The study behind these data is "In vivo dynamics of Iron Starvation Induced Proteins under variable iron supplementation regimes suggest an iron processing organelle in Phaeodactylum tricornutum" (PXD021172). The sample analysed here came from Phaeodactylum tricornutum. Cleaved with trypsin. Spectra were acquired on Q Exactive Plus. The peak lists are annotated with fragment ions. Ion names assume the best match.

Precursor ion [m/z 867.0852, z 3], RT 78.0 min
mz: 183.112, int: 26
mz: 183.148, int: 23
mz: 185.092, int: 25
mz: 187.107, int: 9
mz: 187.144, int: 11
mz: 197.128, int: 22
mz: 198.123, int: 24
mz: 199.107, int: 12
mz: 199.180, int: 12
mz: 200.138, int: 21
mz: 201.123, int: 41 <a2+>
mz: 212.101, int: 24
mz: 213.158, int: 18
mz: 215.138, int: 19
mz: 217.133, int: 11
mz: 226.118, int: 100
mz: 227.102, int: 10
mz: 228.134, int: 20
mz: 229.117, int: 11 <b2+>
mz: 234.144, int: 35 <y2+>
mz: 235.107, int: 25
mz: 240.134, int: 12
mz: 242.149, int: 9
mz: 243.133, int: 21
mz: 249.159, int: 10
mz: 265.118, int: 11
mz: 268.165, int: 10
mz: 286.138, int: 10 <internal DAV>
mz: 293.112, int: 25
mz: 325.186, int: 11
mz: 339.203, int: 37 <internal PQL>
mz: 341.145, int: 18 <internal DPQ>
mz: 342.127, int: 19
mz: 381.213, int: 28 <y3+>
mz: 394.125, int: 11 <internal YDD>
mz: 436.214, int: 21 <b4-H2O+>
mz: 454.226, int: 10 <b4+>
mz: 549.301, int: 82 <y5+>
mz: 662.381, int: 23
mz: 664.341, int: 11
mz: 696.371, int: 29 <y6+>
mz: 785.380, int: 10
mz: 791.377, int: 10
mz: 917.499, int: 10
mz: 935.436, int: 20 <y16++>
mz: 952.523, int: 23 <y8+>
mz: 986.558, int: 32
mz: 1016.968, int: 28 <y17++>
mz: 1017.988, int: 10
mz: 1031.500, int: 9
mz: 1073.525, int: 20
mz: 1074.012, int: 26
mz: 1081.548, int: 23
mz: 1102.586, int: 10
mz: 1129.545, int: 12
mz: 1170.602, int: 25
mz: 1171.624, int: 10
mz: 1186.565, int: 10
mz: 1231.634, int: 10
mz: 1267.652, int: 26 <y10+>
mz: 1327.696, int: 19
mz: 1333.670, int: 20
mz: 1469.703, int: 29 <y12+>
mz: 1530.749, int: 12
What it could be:
* IDPQLYDDAVSDWEKQFPAFSK [0.99]
Modifications: none | Explained intensity: 35% | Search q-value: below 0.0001 | From protein: Early light induced protein (LHL1, B7FNY6) | Protein positions: 38-59 | Measured neutral mass: 2598.234 Da | Stretches of unproven order: I1-D2, P3-Q4, D7-V10, S11-D12, W13-E14, K15-Q16, P18-A19, S21-K22